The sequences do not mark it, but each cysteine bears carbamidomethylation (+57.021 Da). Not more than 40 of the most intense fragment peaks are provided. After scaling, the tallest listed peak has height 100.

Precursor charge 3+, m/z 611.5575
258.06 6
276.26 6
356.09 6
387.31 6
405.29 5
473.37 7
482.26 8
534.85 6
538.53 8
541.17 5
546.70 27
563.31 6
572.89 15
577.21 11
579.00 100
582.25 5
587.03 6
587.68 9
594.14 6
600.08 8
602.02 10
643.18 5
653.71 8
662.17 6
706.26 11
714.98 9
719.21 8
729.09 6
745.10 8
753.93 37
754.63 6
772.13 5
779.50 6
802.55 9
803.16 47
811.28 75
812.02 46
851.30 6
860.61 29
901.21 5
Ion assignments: y2+ +EK = 276.26, y3+ +E = 405.29, y5+ +GD = 577.21, y6+ +E = 706.26, y8++ +EK = 482.26, y9++ +E = 546.70, y12++ +DDD = 719.21, y13++ +S[Phospho] = 803.16, y14++ +D = 860.61, b12++ = 714.98, b13++ +E = 779.50, y2-H2O+ = 258.06, y13-H3PO4++ = 753.93, y14-H3PO4++ = 811.28, b6-H3PO4+ = 643.18, b7-H3PO4+ = 772.13, b8-H3PO4+ = 901.21, p-H3PO4+++ = 579.00
Top hit: IDS[Phospho]DDDEEKEGDEEK
Reliability: 0.99
Next best: nothing close
Mods: phosphorylation on S3; Molecular formula: C68H106N17O40P; Species: Mus musculus; Precursor neutral mass: 1831.651 Da; Order taken from the database: E8-K9, G11-D12, E14-K15

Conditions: The biological source of the sample is Mus musculus. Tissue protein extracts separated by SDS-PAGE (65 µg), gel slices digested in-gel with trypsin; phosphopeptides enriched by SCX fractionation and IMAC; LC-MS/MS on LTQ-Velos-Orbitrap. Proteins were cut into peptides with trypsin. Fragmentation type: CID. Fragment m/z values are accurate only to about 0.5.